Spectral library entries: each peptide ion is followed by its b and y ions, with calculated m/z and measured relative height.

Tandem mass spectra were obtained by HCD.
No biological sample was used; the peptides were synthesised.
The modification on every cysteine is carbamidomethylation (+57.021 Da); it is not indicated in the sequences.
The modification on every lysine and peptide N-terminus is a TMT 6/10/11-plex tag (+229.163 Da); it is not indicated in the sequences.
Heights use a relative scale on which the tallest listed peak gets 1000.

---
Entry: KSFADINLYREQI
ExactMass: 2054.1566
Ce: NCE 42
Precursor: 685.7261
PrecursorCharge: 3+
moz: [132.102,260.160,294.218,337.734,411.268,446.786,504.300,545.304,560.842,587.428,617.863,674.405,691.359,708.367,755.937,821.452,935.495,1007.593,1048.579,1163.605,1234.643,1468.743]
relInt: [20,10,70,140,130,80,1000,40,160,30,460,70,10,80,20,40,140,40,130,40,40,20]
ann: ["y1+","y2+","b1++","b2++","b3++","b4++","b5++","y4+","b6++","b1+","b7++","b8++","y11++","y5+","b9++","y6+","y7+","b5+","y8+","y9+","y10+","y12+"]

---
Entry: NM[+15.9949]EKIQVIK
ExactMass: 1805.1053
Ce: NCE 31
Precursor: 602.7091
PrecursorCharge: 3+
moz: [344.213,376.276,489.278,489.360,545.820,588.428,593.918,609.849,620.291,658.439,659.384,715.926,716.487,731.957,829.571,1430.844]
relInt: [400,900,400,1000,700,800,700,900,200,400,700,400,700,300,300,100]
ann: ["b1+","y1+","b4++","y2+","b5++","y3+","y6++","b6++","b3+","y7++","b7++","b8++","y4+","y8++","y5+","b8+"]

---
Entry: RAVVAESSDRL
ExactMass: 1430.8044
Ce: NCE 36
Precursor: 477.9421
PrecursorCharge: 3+
moz: [132.102,193.639,229.158,278.692,288.203,289.151,328.226,363.745,386.271,403.230,428.266,457.308,471.782,490.262,515.298,556.377,572.812,577.294,655.445,706.337,726.482,777.374,855.525,876.442,975.511,1046.548]
relInt: [80,220,190,210,620,10,240,230,30,60,540,20,290,210,150,90,1000,530,60,260,40,370,30,70,20,20]
ann: ["y1+","b1++","b2++","b3++","y2+","y5++","b4++","b5++","b1+","y3+","b6++","b2+","b7++","y4+","b8++","b3+","b9++","y5+","b4+","y6+","b5+","y7+","b6+","y8+","y9+","y10+"]

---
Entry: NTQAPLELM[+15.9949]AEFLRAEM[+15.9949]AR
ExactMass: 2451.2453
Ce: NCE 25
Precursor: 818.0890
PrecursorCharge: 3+
moz: [644.357,735.366,983.536,1030.538]
relInt: [1000,500,500,500]
ann: ["b4+","y12++","b7+","b16++"]

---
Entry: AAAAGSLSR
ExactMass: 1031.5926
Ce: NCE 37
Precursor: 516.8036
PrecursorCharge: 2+
moz: [175.119,262.151,301.207,372.244,375.235,443.282,514.319,519.289,571.340,590.326,658.372,661.363,732.400,771.456,858.488]
relInt: [1000,80,250,180,30,250,220,70,400,160,770,170,390,260,370]
ann: ["y1+","y2+","b1+","b2+","y3+","b3+","b4+","y5+","b5+","y6+","b6+","y7+","y8+","b7+","b8+"]

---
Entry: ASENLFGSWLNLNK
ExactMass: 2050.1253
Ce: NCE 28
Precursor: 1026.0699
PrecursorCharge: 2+
moz: [376.276,490.319,517.282,717.446,744.409,891.477,1160.662]
relInt: [500,500,500,500,1000,1000,500]
ann: ["y1+","y2+","b3+","y4+","b5+","b6+","y8+"]